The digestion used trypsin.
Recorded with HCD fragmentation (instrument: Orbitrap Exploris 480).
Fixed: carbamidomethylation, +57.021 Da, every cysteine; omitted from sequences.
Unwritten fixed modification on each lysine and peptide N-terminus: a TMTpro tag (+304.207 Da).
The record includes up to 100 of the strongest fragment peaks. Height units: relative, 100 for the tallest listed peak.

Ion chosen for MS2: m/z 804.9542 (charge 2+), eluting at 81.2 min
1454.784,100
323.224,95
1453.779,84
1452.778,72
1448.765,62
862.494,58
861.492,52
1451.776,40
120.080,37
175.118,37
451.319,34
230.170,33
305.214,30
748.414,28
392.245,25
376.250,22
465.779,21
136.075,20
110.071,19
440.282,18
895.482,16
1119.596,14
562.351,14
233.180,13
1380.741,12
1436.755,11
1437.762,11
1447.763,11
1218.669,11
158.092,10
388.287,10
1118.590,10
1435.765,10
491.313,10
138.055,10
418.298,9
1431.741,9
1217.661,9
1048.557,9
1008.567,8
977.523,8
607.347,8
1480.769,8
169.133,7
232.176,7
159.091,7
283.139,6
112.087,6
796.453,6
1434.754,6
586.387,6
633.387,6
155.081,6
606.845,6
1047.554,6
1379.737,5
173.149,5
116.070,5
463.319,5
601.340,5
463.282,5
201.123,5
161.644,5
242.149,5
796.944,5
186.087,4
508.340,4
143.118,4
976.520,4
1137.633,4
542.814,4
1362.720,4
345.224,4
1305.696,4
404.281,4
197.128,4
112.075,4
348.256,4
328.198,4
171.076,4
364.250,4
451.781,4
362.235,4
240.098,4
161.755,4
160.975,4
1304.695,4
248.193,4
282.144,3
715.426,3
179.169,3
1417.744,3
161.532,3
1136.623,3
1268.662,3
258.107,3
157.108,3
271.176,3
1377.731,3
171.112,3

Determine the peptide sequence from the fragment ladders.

The precursor at m/z 804.9542, charge 2+, has a neutral mass of 1607.894 Da.

y series, C-terminal end first, starting from the mass of water plus a proton (19.018):
y1 175.118: +156.100 = R
y3 345.224: +170.106 = a gap that may be A + V, or G + L/I (this step gives no order)
y5 601.340: +256.116 = maybe Q + Q
y7 861.492: +260.152 = a gap that may be F + L/I (this step gives no order)
y8 976.520: +115.028 = D
y9 1047.554: +71.034 = A
y10 1118.590: +71.036 = A
y11 1217.661: +99.071 = V
Taking the last y ion from MH+ leaves 391.24 = S with the terminal +304.21

Reading the b ions from the N-terminus, with a proton (1.007) as the start:
b1 392.245: +391.238 = S with the terminal +304.21
b2 491.313: +99.068 = V
b3 562.351: +71.038 = A
b4 633.387: +71.036 = A
b5 748.414: +115.027 = D
b6 895.482: +147.068 = F
b7 1008.567: +113.085 = L/I
b8 1136.623: +128.056 = Q

The complement of y 345.224 lies 128.06 from b 1136.623: Q

Partial sequence: SVAADFLQQ{170.106}R. L is written for L/I.

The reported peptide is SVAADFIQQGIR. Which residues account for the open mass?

GI accounts for the 170.106 gap (calc. 170.106).
Whole peptide: calculated 1607.896 Da, measured 1607.894.

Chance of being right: 99%
Explained peaks:
112.087: R-NH3 immonium
120.080: F immonium
157.108: y(1)-H2O
158.092: y(1)-NH3
175.118: y(1)
242.149: VAA internal
258.107: AAD internal
271.176: y(2)-NH3
305.214: intact tag
328.198: y(3)-NH3
345.224: y(3)
364.250: a(1)
392.245: b(1)
463.319: a(2)
491.313: b(2)
562.351: b(3)
601.340: y(5)
633.387: b(4)
748.414: b(5)
861.492: y(7)
862.494: y(7) M+1
895.482: b(6)
976.520: y(8)
1008.567: b(7)
1047.554: y(9)
1118.590: y(10)
1119.596: b(8)-NH3
1136.623: b(8)
1137.633: b(8) M+1
1217.661: y(11)
1218.669: y(11) M+1